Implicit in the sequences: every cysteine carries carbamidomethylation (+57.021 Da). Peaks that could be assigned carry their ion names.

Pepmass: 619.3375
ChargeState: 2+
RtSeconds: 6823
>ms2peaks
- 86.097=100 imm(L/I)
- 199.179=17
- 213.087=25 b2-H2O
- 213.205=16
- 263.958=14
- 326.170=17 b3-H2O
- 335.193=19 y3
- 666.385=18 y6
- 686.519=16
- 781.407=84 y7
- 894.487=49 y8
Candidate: ETLIDFLASTK [90%]
Mods: none
Chemical formula: C56H92N12O19
Calculated monoisotopic mass: 1236.6602 Da
Precursor mass error: +0.2 ppm
Share of listed intensity explained: 83%
Neutral mass: 1236.660 Da
Order not shown by the fragments: E1-L3, F6-A8, S9-K11

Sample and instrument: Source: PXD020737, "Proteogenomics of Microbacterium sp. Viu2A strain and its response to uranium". The sample was taken from Microbacterium sp. Sample details: strain: Viu2A. Cleavage enzyme: trypsin. Data acquired on Q Exactive HF.